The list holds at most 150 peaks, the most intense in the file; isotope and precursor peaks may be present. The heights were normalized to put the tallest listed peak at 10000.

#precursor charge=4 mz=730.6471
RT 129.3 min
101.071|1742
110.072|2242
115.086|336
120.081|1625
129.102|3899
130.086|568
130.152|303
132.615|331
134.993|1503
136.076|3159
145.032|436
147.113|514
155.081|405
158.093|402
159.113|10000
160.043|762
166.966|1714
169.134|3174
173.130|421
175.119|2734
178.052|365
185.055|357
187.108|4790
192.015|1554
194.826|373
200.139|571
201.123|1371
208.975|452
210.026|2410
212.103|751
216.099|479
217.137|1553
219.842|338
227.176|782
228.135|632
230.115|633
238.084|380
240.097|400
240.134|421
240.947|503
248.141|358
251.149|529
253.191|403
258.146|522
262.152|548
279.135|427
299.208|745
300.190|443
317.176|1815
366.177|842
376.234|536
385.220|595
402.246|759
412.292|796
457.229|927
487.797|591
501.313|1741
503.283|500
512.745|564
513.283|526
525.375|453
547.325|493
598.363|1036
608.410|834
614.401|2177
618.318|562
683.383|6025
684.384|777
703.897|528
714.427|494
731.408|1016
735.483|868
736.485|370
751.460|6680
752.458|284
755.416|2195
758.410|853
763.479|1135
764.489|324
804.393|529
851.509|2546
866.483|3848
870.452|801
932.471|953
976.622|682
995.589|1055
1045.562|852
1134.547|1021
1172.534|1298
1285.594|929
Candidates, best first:
1. SVLMQENRPTSIDILDLKDHIVNIR: 90%
Formula: C126H215N37O40S | Theoretical neutral mass: 2918.5648 Da | Mass error: -1.9 ppm | Intensity explained: 37% | Bonds covered: 8 of 24 | Observed mass: 2918.559 Da
Assigned peaks:
175.119 y1+
402.246 y3+
501.313 y4+
614.401 y5+
751.460 y6+
376.234 y6++
866.483 y7+
187.108 b2+
300.190 b3+
158.093 y1-NH3+
385.220 y3-NH3+
159.113 a2+
366.177 internal-DHI
457.229 internal-DILD
101.071 Imm-Q
110.072 Imm-H
752.458 y6+ 13C

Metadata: Digested with trypsin. The instrument in this experiment was Q Exactive HF.